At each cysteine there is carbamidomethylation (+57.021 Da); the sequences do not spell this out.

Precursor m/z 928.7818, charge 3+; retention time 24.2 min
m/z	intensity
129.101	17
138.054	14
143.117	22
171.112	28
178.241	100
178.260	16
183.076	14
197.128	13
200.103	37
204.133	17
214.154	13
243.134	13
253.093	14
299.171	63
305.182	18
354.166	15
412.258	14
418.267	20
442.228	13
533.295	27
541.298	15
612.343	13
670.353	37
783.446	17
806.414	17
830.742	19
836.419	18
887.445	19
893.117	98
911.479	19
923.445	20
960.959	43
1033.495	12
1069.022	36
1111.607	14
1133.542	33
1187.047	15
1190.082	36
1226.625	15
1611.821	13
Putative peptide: no peptide assigned

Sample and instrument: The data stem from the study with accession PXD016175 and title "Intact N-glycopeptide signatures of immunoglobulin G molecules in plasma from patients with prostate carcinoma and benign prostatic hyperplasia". Sample origin: Homo sapiens. Sample details: material: blood plasma, purified IgG; clinical group: prostate carcinoma; extract: HILIC N-glycopeptide enrichment. The peptides come from proteins digested with trypsin. Spectra were acquired by HCD fragmentation; the instrument was Orbitrap Fusion Lumos.